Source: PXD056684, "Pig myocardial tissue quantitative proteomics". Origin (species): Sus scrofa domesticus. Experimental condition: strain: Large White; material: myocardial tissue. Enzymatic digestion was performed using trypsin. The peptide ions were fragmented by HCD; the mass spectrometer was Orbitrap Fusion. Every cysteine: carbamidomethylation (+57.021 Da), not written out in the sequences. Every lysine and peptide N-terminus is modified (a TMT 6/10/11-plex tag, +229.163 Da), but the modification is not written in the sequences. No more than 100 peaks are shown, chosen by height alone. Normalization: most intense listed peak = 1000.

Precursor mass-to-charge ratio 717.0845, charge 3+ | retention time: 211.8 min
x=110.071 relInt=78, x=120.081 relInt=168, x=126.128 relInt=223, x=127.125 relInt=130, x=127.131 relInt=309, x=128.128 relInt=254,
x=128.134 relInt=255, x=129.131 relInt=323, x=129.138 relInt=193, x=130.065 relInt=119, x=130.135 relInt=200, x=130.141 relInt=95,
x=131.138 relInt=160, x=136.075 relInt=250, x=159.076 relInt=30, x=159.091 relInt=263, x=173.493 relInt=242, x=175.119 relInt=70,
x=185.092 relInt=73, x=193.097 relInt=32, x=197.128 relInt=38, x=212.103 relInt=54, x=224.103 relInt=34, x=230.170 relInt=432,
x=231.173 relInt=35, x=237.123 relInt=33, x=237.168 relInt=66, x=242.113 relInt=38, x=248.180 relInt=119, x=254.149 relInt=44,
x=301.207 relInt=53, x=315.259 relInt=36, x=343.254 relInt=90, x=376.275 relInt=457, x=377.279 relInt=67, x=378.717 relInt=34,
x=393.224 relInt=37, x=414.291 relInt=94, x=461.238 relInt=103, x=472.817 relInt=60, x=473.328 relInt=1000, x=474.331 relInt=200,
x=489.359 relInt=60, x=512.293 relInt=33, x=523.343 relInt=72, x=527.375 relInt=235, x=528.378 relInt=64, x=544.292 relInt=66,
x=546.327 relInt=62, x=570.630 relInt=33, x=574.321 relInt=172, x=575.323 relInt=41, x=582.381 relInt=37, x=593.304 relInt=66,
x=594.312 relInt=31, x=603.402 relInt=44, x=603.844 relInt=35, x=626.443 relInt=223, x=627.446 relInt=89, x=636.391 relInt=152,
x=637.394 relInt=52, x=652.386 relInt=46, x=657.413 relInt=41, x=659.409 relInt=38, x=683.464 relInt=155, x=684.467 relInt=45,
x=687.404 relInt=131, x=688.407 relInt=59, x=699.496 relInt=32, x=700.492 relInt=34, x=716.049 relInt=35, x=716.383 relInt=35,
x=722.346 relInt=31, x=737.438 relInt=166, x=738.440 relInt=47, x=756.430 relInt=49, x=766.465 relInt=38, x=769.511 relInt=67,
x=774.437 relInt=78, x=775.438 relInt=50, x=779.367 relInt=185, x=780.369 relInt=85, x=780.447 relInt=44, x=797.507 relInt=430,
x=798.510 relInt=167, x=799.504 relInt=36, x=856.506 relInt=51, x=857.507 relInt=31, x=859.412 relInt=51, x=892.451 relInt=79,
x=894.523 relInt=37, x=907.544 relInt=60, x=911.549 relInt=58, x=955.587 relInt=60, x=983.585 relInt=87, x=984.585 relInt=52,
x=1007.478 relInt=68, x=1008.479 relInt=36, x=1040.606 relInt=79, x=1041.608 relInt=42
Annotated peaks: y1 = 376.275 | y2 = 473.328 | y2++ = 237.168 | y3 = 636.391 | y4 = 737.438 | y6 = 907.544 | b1 = 343.254 | b2 = 414.291 | b3 = 527.375 | b4 = 626.443 | b5 = 683.464 | b6 = 797.507 | b7 = 983.585 | b8 = 1040.606 | a1 = 315.259 | a6 = 769.511 | a7 = 955.587 | int(GT) = 159.076 | immonium Y = 136.075 | immonium W = 159.091 | whole tag = 230.170 | reporter = 126.128 | reporter = 127.125 | reporter = 127.131 | reporter = 128.128 | reporter = 128.134 | reporter = 129.131 | reporter = 129.138 | reporter = 130.135 | reporter = 130.141 | reporter = 131.138 | whole tag iso1 = 231.173 | y1 iso1 = 377.279 | y2 iso1 = 474.331 | b3 iso1 = 528.378 | b4 iso1 = 627.446 | y3 iso1 = 637.394 | b5 iso1 = 684.467 | y4 iso1 = 738.440 | b6 iso1 = 798.510 | b7 iso1 = 984.585 | b8 iso1 = 1041.608
Interpretation: LALVGNWGTTGLTYPK - 99%
Mods: only the fixed ones
Molecular formula: C95[13C]8H163N21[15N]2O26
Monoisotopic mass: 2148.2349 Da
Matched intensity: 67%
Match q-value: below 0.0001
Residues whose order the peaks leave open: G11-L12
Probable co-eluting peptide: ACLISM[+15.9949]GYDLGEAEFAR/3 at m/z 716.68, with y1 = 175.119 | y3 = 393.224 | b2 = 461.238 | b3 = 574.321 | y5 = 593.304 | b4 = 687.404 | y6 = 722.346 | b5 = 774.437 | y7 = 779.367 | y8 = 892.451 | y9 = 1007.478